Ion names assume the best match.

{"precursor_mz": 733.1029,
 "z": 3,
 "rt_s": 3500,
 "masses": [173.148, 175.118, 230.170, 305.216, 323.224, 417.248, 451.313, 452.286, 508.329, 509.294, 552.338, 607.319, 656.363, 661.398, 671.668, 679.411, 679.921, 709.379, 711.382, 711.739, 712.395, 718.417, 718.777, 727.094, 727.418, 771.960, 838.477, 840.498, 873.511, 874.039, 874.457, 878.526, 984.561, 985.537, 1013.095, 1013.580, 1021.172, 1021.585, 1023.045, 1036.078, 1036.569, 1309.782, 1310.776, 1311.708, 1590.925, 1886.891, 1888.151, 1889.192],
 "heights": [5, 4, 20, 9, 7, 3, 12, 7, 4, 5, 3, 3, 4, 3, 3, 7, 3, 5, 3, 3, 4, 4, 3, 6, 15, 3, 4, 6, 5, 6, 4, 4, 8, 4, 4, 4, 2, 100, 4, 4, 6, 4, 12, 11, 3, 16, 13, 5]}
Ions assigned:
451.313 y1 +K(+304.21)
679.411 y7 2+
873.511 y11 2+
452.286 b1 +(+304.21)-F
509.294 b2 +G
656.363 b3 +F
727.418 b4 +A
840.498 b5 +I
984.561 b7 +GS
709.379 b4-H2O
727.094 prec-H2O 3+
Suggested sequence: (+304.21)-FGFAIGSQTTK(+304.21)K(+304.21) (confidence 0.99)
Mods: a TMTpro tag on the N-terminus, a TMTpro tag on K11 and a TMTpro tag on K12 | Elemental formula: C83[13C]21H168N18[15N]6O26 | Calculated mass: 2196.3088 Da | Mass error: -10.0 ppm | Neutral mass: 2196.287 Da

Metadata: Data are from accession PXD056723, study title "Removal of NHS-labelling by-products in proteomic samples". Species in the dataset: Homo sapiens and Bos taurus. Recorded for this sample: strain: Expi293; material: cell line tryptic peptides; treatment: Tris quench. Digest: trypsin. Fragment spectra were generated by HCD and measured on Orbitrap Ascend.